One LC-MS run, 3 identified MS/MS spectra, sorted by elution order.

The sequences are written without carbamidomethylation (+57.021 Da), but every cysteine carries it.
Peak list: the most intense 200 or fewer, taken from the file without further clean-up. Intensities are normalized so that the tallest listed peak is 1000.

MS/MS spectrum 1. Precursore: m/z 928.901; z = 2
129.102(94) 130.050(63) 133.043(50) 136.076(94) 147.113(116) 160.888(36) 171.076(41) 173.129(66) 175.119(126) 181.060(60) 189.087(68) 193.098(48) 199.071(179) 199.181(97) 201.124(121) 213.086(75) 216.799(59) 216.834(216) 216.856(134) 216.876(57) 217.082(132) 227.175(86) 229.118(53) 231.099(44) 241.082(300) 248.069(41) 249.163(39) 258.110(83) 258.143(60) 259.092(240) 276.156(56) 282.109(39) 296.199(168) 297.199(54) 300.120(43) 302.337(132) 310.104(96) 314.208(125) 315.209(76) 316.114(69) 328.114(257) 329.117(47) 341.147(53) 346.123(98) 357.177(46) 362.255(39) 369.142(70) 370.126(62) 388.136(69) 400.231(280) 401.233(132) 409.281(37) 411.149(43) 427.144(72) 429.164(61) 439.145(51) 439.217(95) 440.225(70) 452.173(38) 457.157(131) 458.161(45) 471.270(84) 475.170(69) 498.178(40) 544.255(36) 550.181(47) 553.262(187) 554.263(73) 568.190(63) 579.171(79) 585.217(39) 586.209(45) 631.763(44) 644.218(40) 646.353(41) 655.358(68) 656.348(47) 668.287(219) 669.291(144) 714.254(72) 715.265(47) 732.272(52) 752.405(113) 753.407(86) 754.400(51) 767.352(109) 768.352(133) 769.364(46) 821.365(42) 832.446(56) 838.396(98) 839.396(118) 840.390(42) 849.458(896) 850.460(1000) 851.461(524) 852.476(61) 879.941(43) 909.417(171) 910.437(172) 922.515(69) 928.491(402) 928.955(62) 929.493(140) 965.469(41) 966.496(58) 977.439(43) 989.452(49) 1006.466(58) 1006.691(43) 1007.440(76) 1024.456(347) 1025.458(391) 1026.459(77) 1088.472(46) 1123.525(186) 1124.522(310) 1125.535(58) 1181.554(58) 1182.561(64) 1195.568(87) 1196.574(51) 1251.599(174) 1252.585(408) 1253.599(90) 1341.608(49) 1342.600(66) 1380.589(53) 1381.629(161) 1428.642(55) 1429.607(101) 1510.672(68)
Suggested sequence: ESEEEGAVDAAVDNYEK isolated at M+2, almost certain, 99%
PTMs: none
Calculated monoisotopic mass: 1853.7803 Da
Peak identities:
- 129.102: y1-H2O
- 136.076: immonium Y
- 147.113: y1
- 189.087: a2
- 199.071: b2-H2O
- 217.082: b2
- 258.110: internal EGA
- 258.143: y2-H2O
- 276.156: y2
- 316.114: internal EEG
- 328.114: b3-H2O
- 329.117: b3-H2O 13C
- 346.123: b3
- 357.177: internal EGAV
- 370.126: internal EEE-H2O
- 388.136: internal EEE
- 439.217: y3
- 457.157: b4-H2O
- 458.161: b4-H2O 13C
- 475.170: b4
- 553.262: y4
- 554.263: y4 13C
- 586.209: b5-H2O
- 668.287: y5
- 669.291: y5 13C
- 714.254: b7-H2O
- 732.272: b7
- 767.352: y6
- 768.352: y6 13C
- 821.365: y7-NH3
- 838.396: y7
- 839.396: y7 13C
- 909.417: y8
- 1006.466: y9-H2O
- 1007.440: y9-NH3
- 1024.456: y9
- 1025.458: y9 13C
- 1026.459: y9 13C2
- 1123.525: y10
- 1124.522: y10 13C
- 1125.535: y10 13C2
- 1251.599: y12

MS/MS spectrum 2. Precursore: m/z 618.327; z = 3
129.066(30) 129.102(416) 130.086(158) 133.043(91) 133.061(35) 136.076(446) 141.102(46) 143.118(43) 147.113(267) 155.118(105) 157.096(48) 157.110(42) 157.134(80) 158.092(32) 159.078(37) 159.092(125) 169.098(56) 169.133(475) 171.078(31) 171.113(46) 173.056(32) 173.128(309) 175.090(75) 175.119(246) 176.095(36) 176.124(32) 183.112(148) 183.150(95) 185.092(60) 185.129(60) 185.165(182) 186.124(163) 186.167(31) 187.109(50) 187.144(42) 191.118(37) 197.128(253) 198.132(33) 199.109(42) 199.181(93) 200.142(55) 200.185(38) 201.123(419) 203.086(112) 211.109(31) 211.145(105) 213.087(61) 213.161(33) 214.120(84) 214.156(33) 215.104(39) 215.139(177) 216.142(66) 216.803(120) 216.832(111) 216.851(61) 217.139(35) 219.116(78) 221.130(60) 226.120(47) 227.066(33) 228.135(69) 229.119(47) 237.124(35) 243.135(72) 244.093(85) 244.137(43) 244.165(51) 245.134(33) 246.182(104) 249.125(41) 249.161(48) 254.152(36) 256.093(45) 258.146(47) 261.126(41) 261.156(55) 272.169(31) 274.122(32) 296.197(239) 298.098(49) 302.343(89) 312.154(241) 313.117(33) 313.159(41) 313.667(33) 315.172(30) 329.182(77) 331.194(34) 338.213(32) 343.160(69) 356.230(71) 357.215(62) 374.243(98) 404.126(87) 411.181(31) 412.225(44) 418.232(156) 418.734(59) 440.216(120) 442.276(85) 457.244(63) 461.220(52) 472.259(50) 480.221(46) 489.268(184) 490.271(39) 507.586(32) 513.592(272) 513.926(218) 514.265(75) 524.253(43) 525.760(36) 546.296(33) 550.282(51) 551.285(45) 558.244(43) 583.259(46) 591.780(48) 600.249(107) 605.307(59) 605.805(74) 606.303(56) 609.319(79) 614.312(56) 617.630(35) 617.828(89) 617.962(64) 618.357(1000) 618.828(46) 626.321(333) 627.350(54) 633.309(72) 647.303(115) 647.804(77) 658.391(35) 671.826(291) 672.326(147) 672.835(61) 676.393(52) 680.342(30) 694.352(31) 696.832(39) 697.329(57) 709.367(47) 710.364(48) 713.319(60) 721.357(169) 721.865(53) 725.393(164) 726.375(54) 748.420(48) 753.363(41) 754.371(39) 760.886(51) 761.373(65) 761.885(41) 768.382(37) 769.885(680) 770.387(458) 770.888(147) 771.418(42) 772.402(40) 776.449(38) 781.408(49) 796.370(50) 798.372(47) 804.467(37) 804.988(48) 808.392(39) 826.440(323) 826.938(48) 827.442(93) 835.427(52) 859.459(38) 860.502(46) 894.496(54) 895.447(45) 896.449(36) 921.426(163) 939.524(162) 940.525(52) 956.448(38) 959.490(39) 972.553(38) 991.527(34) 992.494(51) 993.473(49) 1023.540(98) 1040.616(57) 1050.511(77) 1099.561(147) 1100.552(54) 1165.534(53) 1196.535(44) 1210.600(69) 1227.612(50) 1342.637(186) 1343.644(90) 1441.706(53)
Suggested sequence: LSLPVDQCLTVHDQVK isolated at M+1, almost certain, 99%
PTMs: only the fixed ones
Calculated monoisotopic mass: 1850.9560 Da
Source protein: V-type proton ATPase subunit C (QR46_2961, A0A132NSH9)
Organism: Giardia duodenalis
Peak identities:
- 129.102: y1-H2O
- 130.086: y1-NH3
- 133.043: immonium C(cam)
- 147.113: y1
- 173.128: a2
- 183.112: b2-H2O
- 201.123: b2
- 245.134: y4^2
- 246.182: y2
- 296.197: b3-H2O
- 312.154: internal PVD
- 313.159: internal PVD 13C
- 313.667: y5^2
- 343.160: internal VDQ
- 356.230: y3-H2O
- 357.215: y3-NH3
- 374.243: y3
- 404.126: internal DQC
- 440.216: internal PVDQ
- 480.221: internal VHDQ
- 489.268: y4
- 490.271: y4 13C
- 513.592: y13^3
- 513.926: y13^3 13C
- 514.265: y13^3 13C2
- 550.282: y9^2
- 551.285: y14^3
- 605.307: y10-H2O^2
- 605.805: y10-H2O^2 13C
- 606.303: y10-H2O^2 13C2
- 614.312: y10^2
- 626.321: y5
- 671.826: y11^2
- 672.326: y11^2 13C
- 721.357: y12^2
- 721.865: y12^2 13C
- 725.393: y6
- 760.886: y13-H2O^2
- 761.373: y13-NH3^2
- 769.885: y13^2
- 770.387: y13^2 13C
- 770.888: y13^2 13C2
- 826.440: y7
- 827.442: y7 13C
- 939.524: y8
- 940.525: y8 13C
- 1099.561: y9
- 1210.600: y10-NH3
- 1227.612: y10
- 1342.637: y11
- 1343.644: y11 13C
- 1441.706: y12

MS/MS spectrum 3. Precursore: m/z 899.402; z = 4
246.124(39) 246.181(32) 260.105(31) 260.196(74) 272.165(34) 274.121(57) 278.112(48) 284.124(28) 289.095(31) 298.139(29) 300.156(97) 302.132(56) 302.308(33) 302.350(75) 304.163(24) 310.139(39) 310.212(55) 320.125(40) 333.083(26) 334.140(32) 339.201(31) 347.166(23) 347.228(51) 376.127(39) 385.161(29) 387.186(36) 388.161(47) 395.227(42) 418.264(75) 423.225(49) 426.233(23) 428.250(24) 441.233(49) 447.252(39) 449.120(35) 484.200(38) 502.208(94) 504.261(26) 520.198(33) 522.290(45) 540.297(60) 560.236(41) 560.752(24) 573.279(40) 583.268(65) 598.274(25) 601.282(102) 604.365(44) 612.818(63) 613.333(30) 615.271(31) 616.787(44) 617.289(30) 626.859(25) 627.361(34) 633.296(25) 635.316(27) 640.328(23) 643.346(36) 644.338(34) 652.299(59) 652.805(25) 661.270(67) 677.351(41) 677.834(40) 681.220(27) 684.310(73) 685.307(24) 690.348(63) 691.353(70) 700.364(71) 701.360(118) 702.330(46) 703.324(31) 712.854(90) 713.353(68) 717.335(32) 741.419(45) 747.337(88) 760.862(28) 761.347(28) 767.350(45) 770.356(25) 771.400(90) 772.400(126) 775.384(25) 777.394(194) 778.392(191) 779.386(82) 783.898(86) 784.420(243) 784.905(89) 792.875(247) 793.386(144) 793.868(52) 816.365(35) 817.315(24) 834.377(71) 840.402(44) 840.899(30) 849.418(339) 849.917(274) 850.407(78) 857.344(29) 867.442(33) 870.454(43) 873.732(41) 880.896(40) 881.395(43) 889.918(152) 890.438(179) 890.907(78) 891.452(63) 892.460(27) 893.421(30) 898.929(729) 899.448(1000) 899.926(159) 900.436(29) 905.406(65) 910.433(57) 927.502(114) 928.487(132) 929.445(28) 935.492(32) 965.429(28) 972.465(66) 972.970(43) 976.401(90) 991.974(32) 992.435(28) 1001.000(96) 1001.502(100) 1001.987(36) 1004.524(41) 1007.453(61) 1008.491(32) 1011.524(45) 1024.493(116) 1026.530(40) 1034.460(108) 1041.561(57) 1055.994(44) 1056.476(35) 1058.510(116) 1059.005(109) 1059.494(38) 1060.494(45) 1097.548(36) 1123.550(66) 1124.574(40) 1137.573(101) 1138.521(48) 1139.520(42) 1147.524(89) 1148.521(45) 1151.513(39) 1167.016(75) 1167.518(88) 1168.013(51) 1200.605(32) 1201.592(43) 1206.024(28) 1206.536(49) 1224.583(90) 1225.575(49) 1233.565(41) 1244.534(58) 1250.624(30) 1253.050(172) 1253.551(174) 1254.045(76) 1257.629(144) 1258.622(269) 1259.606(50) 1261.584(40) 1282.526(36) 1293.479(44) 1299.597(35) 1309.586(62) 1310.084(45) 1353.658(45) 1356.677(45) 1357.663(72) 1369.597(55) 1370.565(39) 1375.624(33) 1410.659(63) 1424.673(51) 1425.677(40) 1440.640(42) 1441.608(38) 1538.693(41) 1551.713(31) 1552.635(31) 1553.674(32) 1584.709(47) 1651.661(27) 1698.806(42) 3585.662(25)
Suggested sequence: AEVSDVTNCLGDGCDGFVLCAETSTGHHSVATVK isolated at M+1, almost certain, 98%
PTMs: only the fixed ones
Calculated monoisotopic mass: 3592.5868 Da
Peak identities:
- 246.181: y2
- 284.124: internal VSD-H2O
- 300.156: b3
- 302.132: internal VSD
- 304.163: internal GFV
- 320.125: internal DGF
- 333.083: internal DGC
- 347.228: y3
- 376.127: internal TNC
- 387.186: b4
- 388.161: internal NCL
- 418.264: y4
- 484.200: b5-H2O
- 502.208: b5
- 583.268: b6-H2O
- 601.282: b6
- 604.365: y6
- 612.818: y12^2
- 677.351: y13^2
- 684.310: b7-H2O
- 685.307: b7-H2O 13C
- 702.330: b7
- 712.854: y14^2
- 713.353: y14^2 13C
- 741.419: y7
- 792.875: y15^2
- 816.365: b8
- 840.402: y16-H2O^2
- 840.899: y16-H2O^2 13C
- 849.418: y16^2
- 849.917: y16^2 13C
- 881.395: y33^4
- 890.438: y17-NH3^2
- 935.492: y9
- 972.465: y18^2
- 972.970: y18^2 13C
- 976.401: b9
- 991.974: y19-H2O^2
- 1001.000: y19^2
- 1001.502: y19^2 13C
- 1058.510: y20^2
- 1059.005: y20^2 13C
- 1138.521: y21^2
- 1167.016: y22^2
- 1167.518: y22^2 13C
- 1168.013: y22^2 13C2
- 1244.534: b12-NH3
- 1253.050: y24^2
- 1253.551: y24^2 13C
- 1254.045: y24^2 13C2
- 1309.586: y25^2
- 1310.084: y25^2 13C
- 1353.658: y13
- 1584.709: y15

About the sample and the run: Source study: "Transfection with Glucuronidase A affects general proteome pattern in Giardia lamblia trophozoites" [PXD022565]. organism=Giardia duodenalis assemblage B. Trophozoite pellets lysed in 8 M urea, reduced, alkylated, acetone precipitated, trypsin digested; 500 ng injected in triplicate on EASY-nLC 1000 C18 60 min gradient, Q Exactive HF, top-15 data-dependent acquisition. Experimental condition: strain: WBC6; material: trophozoites; genotype: wild type (untransfected); medium: modified TYI-S-33. Digested with trypsin. Spectra from Q Exactive HF, fragmentation method HCD.